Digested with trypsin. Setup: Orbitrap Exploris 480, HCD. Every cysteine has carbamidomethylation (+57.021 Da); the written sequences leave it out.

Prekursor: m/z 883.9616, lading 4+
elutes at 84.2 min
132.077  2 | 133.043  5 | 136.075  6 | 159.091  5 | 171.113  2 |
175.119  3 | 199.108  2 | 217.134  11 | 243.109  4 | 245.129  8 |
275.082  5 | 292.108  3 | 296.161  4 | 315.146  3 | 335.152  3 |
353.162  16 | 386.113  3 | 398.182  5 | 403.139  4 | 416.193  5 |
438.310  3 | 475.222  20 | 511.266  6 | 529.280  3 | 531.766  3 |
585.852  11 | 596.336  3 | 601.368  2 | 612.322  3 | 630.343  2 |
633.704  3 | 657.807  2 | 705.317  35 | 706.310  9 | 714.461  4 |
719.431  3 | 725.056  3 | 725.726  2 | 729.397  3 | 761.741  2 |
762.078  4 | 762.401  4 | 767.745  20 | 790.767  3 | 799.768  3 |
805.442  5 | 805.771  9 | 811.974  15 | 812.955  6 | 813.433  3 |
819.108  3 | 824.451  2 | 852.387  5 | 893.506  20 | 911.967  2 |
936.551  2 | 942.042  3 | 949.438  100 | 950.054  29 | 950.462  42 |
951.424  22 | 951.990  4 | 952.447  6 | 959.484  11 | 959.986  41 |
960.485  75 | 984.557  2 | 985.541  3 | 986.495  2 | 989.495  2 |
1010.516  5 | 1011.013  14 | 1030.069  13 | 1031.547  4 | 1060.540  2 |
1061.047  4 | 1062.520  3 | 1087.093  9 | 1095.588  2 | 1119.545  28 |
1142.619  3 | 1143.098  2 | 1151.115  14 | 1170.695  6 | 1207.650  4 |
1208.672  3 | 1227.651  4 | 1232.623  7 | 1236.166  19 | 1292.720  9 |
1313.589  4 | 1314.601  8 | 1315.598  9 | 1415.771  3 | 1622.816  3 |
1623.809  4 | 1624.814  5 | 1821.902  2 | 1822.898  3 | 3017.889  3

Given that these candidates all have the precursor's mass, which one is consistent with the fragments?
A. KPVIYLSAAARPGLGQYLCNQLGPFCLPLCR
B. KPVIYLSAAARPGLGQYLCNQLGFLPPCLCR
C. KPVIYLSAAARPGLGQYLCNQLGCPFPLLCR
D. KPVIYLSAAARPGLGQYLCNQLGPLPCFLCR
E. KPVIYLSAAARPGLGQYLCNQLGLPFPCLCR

KPVIYLSAAARPGLGQYLCNQLGLPFPCLCR, choice E. Matched b and y ions stand at 25 for A, 27 for B, 25 for C, 26 for D and 31 for E.

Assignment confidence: 90%
What each peak is: 175.119 y(1), 335.152 y(2), 705.317 y(5), 353.162 y(5)(2+), 852.387 y(6), 949.438 y(7), 475.222 y(7)(2+), 1062.520 y(8), 531.766 y(8)(2+), 1119.545 y(9), 1232.623 y(10), 438.310 b(4), 601.368 b(5), 714.461 b(6), 1170.695 b(11), 585.852 b(11)(2+), 719.431 b(14)(2+), 811.974 b(16)(2+), 893.506 b(17)(2+), 950.054 b(18)(2+), 633.704 b(18)(3+), 1030.069 b(19)(2+), 1087.093 b(20)(2+), 725.056 b(20)(3+), 1151.115 b(21)(2+), 767.745 b(21)(3+), 1207.650 b(22)(2+), 805.442 b(22)(3+), 1236.166 b(23)(2+), 824.451 b(23)(3+), 1292.720 b(24)(2+), 1142.619 b(21)-NH3(2+), 1227.651 b(23)-NH3(2+), 171.113 int GL, 217.134 int PF-CO, 243.109 int NQ, 245.129 int PF, 275.082 int CN, 403.139 int CNQ, 133.043 imm. C(cam), 136.075 imm. Y, 805.771 b(22)(3+) M+1
Probable second peptide in the scan: AGWTIVTPPTPVIPDDHPLWMSSK (3+, m/z 882.46): 315.146 b(3), 416.193 b(4), 529.280 b(5), 729.397 b(7)